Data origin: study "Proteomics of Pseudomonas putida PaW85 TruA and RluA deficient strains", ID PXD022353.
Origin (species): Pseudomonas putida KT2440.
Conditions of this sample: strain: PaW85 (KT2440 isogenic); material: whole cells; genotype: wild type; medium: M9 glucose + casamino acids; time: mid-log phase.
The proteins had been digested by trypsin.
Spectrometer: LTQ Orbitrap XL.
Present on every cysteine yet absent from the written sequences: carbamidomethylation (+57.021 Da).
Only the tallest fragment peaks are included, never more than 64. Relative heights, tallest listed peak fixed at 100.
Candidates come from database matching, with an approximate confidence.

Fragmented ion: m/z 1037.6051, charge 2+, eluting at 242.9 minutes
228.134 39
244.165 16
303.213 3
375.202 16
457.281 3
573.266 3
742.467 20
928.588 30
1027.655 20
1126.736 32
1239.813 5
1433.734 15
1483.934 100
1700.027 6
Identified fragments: 303.213: y2 +RK | 928.588: y8 | 1027.655: y9 +V | 1126.736: y10 +V | 1239.813: y11 +I | 1483.934: y13 +PF | 742.467: y13 2+ | 1700.027: y15 +SE | 228.134: b2 +LN | 375.202: b3 +F | 573.266: b5-H2O | 457.281: internal PFIV
ID: LNFSEPFIVVGQTLLIRK (confidence 90%)
Calculated mass: 2073.1986 Da; Mass error: -1.4 ppm; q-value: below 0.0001; Organism: Pseudomonas putida